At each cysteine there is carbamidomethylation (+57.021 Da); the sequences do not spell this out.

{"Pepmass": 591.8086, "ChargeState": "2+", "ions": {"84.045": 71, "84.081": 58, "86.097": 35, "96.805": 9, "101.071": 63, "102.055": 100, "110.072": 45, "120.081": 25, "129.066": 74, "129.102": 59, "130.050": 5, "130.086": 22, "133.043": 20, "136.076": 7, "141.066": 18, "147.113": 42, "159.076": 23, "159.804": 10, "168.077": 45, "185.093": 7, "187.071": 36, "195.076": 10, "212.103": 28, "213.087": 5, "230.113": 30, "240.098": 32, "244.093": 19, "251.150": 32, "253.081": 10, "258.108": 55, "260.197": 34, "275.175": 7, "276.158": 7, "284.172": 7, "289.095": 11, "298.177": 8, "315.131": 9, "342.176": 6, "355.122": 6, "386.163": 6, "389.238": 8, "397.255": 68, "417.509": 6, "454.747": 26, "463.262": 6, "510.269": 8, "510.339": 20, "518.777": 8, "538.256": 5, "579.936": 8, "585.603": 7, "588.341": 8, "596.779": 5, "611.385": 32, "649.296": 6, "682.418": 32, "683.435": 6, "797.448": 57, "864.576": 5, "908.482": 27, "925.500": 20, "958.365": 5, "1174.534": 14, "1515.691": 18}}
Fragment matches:
| m/z | ion |
|---|---|
| 147.113 | y1 |
| 260.197 | y2 |
| 397.255 | y3 |
| 510.339 | y4 |
| 611.385 | y5 |
| 682.418 | y6 |
| 797.448 | y7 |
| 925.500 | y8 |
| 463.262 | y8(2+) |
| 129.066 | b2 |
| 258.108 | b3 |
| 386.163 | b4 |
| 129.102 | y1-H2O |
| 130.086 | y1-NH3 |
| 908.482 | y8-NH3 |
| 454.747 | y8-NH3(2+) |
| 518.777 | y9-H2O(2+) |
| 240.098 | b3-H2O |
| 101.071 | a2 |
| 230.113 | a3 |
| 159.076 | internal-GE-CO |
| 187.071 | internal-GE |
| 244.093 | internal-QD |
| 251.150 | internal-IH |
| 315.131 | internal-GEQ |
| 84.045 | immonium E-H2O |
| 84.081 | immonium K-NH3 |
| 86.097 | immonium L/I |
| 102.055 | immonium E |
| 110.072 | immonium H |
Top candidate: AGEQDATIHLK
How sure: confident, 99%
Next best: none close
Mods: none | Elemental formula: C50H83N15O18 | Error: -1.2 ppm | Matched intensity: 76% | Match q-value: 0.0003 | Taxon: Homo sapiens

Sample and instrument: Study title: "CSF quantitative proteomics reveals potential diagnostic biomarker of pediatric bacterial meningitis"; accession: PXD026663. The origin of the sample is Homo sapiens. The sample: material: cerebrospinal fluid. The digesting enzyme was trypsin. Instrument for these spectra: Q Exactive. Multiply charged fragments may be listed at their singly charged m/z, since the data were charge-deconvoluted.